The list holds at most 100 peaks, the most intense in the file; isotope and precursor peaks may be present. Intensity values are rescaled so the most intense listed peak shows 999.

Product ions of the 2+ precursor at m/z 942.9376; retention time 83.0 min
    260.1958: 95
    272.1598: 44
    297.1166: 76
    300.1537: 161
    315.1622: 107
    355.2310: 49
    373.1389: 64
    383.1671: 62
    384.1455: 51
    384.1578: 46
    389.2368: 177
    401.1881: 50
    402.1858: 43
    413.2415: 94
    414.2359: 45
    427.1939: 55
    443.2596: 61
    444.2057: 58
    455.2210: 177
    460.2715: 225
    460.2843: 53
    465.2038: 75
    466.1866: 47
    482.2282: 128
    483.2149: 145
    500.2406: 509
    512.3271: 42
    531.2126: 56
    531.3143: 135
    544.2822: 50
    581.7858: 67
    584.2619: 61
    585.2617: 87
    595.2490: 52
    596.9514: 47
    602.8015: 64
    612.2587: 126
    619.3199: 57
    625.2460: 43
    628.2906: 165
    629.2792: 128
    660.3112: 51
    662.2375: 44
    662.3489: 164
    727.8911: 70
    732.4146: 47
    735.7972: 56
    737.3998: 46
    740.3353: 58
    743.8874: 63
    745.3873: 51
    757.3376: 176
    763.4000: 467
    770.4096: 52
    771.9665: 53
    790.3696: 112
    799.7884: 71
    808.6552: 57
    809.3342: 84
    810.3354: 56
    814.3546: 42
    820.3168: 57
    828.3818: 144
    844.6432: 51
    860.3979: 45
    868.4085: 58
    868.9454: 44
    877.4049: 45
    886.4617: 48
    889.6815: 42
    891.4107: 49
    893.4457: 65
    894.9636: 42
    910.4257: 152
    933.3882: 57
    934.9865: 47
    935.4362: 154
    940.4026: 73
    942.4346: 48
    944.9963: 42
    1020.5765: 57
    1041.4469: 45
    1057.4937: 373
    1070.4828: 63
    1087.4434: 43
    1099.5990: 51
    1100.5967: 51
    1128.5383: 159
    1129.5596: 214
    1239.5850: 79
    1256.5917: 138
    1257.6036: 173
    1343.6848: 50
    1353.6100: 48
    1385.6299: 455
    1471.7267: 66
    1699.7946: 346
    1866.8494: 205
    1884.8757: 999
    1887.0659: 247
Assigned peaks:
260.1958  y2
389.2368  y3
460.2715  y4
531.3143  y5
662.3489  y6
763.4000  y7
910.4257  y8
1057.4937  y9
1128.5383  y10
1256.5917  y11
1385.6299  y12
1699.7946  y15
500.2406  b5
629.2792  b6
757.3376  b7
828.3818  b8
745.3873  y7-H2O
1239.5850  y11-NH3
877.4049  y16-NH3^2
383.1671  b4-H2O
384.1455  b4-NH3
482.2282  b5-H2O
483.2149  b5-NH3
612.2587  b6-NH3
1884.8757  precursor
315.1622  internal-TNV
444.2057  internal-TNVE
1257.6036  y11+i
Proposed peptides:
- NATNVEQAFM(ox)TMAAEIK (confidence 0.98)
PTMs: oxidation on M10
Elemental formula: C79H129N21O28S2
Calculated mass: 1883.8757 Da
Mass error: -8.0 ppm
Share of listed intensity explained: 54%
Residues whose order the peaks leave open: N1-A2, T3-V5, I16-K17

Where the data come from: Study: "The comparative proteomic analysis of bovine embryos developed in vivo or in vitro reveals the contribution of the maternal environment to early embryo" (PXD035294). The origin of the sample is Bos taurus. Experimental condition: material: pool of 4 embryos; time: 8-12 cell stage. Digested with trypsin. The mass spectrometer used for acquisition was timsTOF.